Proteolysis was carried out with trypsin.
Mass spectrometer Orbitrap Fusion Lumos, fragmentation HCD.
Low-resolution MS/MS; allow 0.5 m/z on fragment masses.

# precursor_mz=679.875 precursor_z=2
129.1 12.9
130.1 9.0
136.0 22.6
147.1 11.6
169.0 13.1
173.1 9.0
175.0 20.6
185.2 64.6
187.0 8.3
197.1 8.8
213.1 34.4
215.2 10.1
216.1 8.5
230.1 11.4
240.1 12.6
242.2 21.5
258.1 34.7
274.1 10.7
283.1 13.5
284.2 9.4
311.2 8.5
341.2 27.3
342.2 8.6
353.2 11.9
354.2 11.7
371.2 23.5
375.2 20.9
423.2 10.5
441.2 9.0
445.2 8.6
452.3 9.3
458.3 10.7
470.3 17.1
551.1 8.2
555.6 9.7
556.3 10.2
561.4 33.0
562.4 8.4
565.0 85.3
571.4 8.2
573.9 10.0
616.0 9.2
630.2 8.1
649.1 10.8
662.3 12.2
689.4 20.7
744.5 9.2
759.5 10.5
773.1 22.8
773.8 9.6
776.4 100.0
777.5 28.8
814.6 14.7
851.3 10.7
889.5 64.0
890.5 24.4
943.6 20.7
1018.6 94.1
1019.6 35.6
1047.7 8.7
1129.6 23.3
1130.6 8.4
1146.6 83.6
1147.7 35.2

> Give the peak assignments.
274.1 = y(2) | 375.2 = y(3) | 561.4 = y(4) | 689.4 = y(5) | 776.4 = y(6) | 889.5 = y(7) | 445.2 = y(7)++ | 1018.6 = y(8) | 1146.6 = y(9) | 573.9 = y(9)++ | 213.1 = b(2) | 341.2 = b(3) | 470.3 = b(4) | 1129.6 = y(9)-NH3 | 452.3 = b(4)-H2O | 185.2 = a(2) | 562.4 = y(4) M+1 | 777.5 = y(6) M+1 | 890.5 = y(7) M+1 | 1019.6 = y(8) M+1 | 1130.6 = y(9)-NH3 M+1 | 1147.7 = y(9) M+1

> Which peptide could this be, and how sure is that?
1. VLQELSQWTVR [very strong]

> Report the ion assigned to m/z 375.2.
Ion: y(3). m/z: 375.2. Corresponds to the last 3 residues (TVR), charge 1+.